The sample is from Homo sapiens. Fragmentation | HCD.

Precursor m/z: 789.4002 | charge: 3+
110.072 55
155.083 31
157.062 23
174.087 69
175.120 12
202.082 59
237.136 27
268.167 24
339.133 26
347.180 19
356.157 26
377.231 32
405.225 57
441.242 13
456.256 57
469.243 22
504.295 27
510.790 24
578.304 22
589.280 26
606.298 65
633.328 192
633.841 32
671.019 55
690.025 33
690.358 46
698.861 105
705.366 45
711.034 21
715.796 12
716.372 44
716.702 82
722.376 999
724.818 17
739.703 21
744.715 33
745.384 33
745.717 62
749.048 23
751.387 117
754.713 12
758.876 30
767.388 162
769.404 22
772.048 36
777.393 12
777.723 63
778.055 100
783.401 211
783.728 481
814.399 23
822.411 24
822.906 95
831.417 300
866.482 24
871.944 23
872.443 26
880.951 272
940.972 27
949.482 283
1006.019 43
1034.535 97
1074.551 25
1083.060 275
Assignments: y1 at 175.120, y4 at 456.256, y9 2+ at 510.790, y13 2+ at 698.861, y14 2+ at 767.388, y15 2+ at 831.417, y16 2+ at 880.951, y17 2+ at 949.482, y18 2+ at 1006.019, y19 2+ at 1034.535, y19 3+ at 690.025, y20 2+ at 1083.060, y20 3+ at 722.376, y21 3+ at 751.387, b2 at 202.082, b4 at 356.157, b5 at 469.243, b6 at 606.298, b7 at 705.366, y8-NH3 at 866.482, y14-NH3 2+ at 758.876, y15-H2O 2+ at 822.411, y15-NH3 2+ at 822.906, y16-H2O 2+ at 871.944, y16-NH3 2+ at 872.443, y17-NH3 2+ at 940.972, y20-NH3 2+ at 1074.551, b4-NH3 at 339.133, a2 at 174.087, a5 at 441.242, a6 at 578.304, parent-H2O 3+ at 783.401, parent-NH3 3+ at 783.728, internal PG at 155.083, internal HV at 237.136, internal PGL at 268.167, internal PGLH at 405.225, internal PGLHV at 504.295, imm H at 110.072, y19 3+ isotope at 690.358
Sequence: NSPGLHVQHMGTSHGITRPSPR
Chance of being right: 99%
Other contenders: none in contention
Chemical formula: C99H160N36O30S; Calculated mass: 2365.1822 Da; Bond coverage: 12 of 21